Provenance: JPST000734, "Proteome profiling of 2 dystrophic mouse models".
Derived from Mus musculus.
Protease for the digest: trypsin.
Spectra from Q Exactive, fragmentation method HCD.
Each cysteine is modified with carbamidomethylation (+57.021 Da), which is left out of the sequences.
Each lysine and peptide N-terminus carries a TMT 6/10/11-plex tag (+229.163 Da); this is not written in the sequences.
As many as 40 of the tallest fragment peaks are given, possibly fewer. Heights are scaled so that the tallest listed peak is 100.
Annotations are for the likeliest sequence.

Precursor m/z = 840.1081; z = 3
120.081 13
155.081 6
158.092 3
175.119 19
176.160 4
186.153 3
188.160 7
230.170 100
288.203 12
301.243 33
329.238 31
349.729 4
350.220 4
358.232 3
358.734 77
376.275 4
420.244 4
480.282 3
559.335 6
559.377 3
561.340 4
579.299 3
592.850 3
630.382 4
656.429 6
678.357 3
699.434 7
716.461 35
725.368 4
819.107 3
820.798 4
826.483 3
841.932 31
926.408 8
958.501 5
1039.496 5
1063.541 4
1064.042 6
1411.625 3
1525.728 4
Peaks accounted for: 120.08 imm(F), 155.08 PG internal, 158.09 y1-NH3, 175.12 y1, 230.17 intact tag, 301.24 a1, 329.24 b1, 349.73 y4-H2O(2+), 350.22 y4-NH3(2+), 358.73 y4(2+), 630.38 b4, 699.43 y4-NH3, 716.46 y4
Interpretation: VPGFGETFSM(+15.99)EFLDPSKR
Confidence: 0.60
Alternative assignments: n/a
Observed mass: 2517.302 Da